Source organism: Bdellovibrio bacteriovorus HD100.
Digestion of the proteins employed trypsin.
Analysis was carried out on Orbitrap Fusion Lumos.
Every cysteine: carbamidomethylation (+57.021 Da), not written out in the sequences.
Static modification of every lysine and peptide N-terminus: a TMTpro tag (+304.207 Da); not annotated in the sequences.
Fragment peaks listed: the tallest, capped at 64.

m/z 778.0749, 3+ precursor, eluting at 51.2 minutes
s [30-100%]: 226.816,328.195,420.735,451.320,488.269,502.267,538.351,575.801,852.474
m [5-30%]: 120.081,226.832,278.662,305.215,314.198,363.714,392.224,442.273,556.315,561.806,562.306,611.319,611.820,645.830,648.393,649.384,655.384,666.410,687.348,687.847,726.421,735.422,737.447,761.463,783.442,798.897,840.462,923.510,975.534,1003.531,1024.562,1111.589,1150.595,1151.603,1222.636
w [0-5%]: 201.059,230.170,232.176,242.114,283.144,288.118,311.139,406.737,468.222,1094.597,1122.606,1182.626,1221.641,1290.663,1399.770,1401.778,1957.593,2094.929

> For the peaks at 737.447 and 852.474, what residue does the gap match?
The gap amounts to 115.027; the matching residue is aspartate (D) at residue mass 115.027.

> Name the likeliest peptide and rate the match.
HNVAGGYFASTADAQSK, secure, 99%

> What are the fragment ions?
451.320 [y1]; 538.351 [y2]; 666.410 [y3]; 737.447 [y4]; 852.474 [y5]; 923.510 [y6]; 1024.562 [y7]; 1111.589 [y8]; 1182.626 [y9]; 442.273 [b1]; 556.315 [b2]; 278.662 [b2²⁺]; 655.384 [b3]; 328.195 [b3²⁺]; 726.421 [b4]; 363.714 [b4²⁺]; 783.442 [b5]; 392.224 [b5²⁺]; 840.462 [b6]; 420.735 [b6²⁺]; 1003.531 [b7]; 502.267 [b7²⁺]; 1150.595 [b8]; 575.801 [b8²⁺]; 1221.641 [b9]; 611.319 [b9²⁺]; 648.393 [y3-H2O]; 649.384 [y3-NH3]; 1290.663 [b10-H2O]; 645.830 [b10-H2O²⁺]; 975.534 [a7]; 1122.606 [a8]; 283.144 [int YF-CO]; 288.118 [int TAD]; 311.139 [int YF]; 120.081 [imm. F]; 305.215 [cleaved tag]; 611.820 [b9²⁺ 13C]; 1151.603 [b8 13C]; 1222.636 [b9 13C]

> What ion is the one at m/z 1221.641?
The peak at m/z 1221.641 is b9: the first 9 residues (HNVAGGYFA), charge 1+.

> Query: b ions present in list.
b1, b2, b3, b4, b5, b6, b7, b8 and b9.

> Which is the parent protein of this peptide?
Fibrinogen C-terminal domain-containing protein (Bd2579, Q6MK34), residues 137 to 153.